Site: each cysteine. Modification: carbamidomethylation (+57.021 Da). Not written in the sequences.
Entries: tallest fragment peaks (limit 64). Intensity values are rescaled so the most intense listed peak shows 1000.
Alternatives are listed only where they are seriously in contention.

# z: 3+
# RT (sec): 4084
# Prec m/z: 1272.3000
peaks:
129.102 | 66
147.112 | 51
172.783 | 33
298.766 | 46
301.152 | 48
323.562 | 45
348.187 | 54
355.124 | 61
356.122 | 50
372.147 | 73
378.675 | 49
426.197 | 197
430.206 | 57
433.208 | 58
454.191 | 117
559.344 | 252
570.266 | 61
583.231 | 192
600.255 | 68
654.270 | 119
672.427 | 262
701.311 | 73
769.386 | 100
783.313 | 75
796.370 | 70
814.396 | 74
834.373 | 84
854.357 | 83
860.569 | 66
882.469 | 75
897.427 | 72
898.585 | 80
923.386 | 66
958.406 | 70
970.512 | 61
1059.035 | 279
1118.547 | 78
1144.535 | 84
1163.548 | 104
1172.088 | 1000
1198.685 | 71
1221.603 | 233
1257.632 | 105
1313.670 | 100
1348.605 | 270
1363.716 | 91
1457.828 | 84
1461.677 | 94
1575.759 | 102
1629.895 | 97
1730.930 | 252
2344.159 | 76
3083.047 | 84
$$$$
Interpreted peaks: y22^2 1172.088, y20^2 1059.035, y12 1348.605, y23^2 1221.603, b5-NH3 583.231, b6-NH3 654.270, b4-NH3 454.191, y10 1163.548, y25^2 1313.670, y13 1461.677, y7 834.373, b8-NH3 854.357, b7-NH3 783.313, b3 372.147, b9 958.406, b5 600.255, y1-H2O 129.102, y5 570.266, b3-NH3 355.124, y4 433.208, internal PFGGA 430.206, y1 147.112, y3-H2O 301.152
Best candidate: QENVEAEASMVIAVPEPFGGAIIIGQESITYHNGDK isolated at M+1 - very likely, 90%
PTMs: none; Monoisotopic mass: 3812.8567 Da; Explained intensity: 54%; Backbone bonds with an ion: 14 of 35; Protein: DNA damage-binding protein 1 (DDB1, Q16531); Protein's organism: Homo sapiens; Order not fixed by the main ion series: Q1-N3, V4-E5, A6-S9, M10-V11, I12-A13, P15-E16, P17-I23, G25-Q26, E27-I29, T30-Y31, N33-D35

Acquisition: Sample: Homo sapiens. Digestion of the proteins employed trypsin. Fragmentation method: HCD.